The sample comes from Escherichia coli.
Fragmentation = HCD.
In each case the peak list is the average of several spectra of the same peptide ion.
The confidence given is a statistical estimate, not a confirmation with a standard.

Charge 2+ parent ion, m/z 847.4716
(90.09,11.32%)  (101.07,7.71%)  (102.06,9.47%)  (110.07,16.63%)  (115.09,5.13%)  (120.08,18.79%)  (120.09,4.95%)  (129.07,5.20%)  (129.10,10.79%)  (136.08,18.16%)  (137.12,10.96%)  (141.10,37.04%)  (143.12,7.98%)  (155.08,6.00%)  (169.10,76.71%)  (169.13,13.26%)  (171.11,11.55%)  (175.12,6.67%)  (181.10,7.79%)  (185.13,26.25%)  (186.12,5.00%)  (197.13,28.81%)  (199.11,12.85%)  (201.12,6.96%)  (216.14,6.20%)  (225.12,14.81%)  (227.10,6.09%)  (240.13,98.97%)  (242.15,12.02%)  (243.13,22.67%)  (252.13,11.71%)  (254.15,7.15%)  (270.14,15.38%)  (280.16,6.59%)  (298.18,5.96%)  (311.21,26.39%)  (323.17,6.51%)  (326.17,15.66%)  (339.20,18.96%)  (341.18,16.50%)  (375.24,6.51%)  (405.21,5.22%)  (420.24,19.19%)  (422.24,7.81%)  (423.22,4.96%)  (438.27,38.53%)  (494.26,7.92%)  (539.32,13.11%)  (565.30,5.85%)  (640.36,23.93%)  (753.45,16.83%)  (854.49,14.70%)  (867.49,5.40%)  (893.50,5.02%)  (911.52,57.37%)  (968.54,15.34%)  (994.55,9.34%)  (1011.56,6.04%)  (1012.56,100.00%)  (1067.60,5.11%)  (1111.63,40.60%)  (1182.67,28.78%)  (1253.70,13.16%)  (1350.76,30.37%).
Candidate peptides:
1. ELTPAAVTGTLTTPVGR[+10.0083] - 99%
PTMs: a heavy SILAC label on R17; Molecular formula: C67[13C]6H126N16[15N]4O25; Monoisotopic mass: 1692.9286 Da; Explained intensity: 79%; Backbone bonds with an ion: 14 of 16; Protein match: Aspartate-semialdehyde dehydrogenase (asd, P0A9Q9); Position in protein: 315-331; Order not fixed by the main ion series: E1-L2, P14-V15
Marked peaks: [(185.13, "y1"), (242.15, "y2"), (438.27, "y4"), (539.32, "y5"), (640.36, "y6"), (753.45, "y7"), (854.49, "y8"), (911.52, "y9"), (1012.56, "y10"), (1111.63, "y11"), (1182.67, "y12"), (1253.70, "y13"), (1350.76, "y14"), (243.13, "b2"), (893.50, "y9-H2O"), (994.55, "y10-H2O"), (225.12, "b2-H2O"), (326.17, "b3-H2O"), (423.22, "b4-H2O"), (494.26, "b5-H2O"), (565.30, "b6-H2O"), (102.06, "a1"), (141.10, "int(PA-CO)"), (143.12, "int(AV-CO)"), (169.10, "int(PA)"), (169.13, "int(PV-CO)"), (171.11, "int(AV)"), (181.10, "int(TP-H2O)"), (197.13, "int(PV)"), (199.11, "int(TP)"), (201.12, "int(VT)"), (240.13, "int(PAA)"), (252.13, "int(TPA-H2O)"), (254.15, "int(PVG)"), (270.14, "int(TPA)"), (280.16, "int(TPV-H2O)"), (298.18, "int(TPV)"), (339.20, "int(PAAV)"), (341.18, "int(TPAA)")]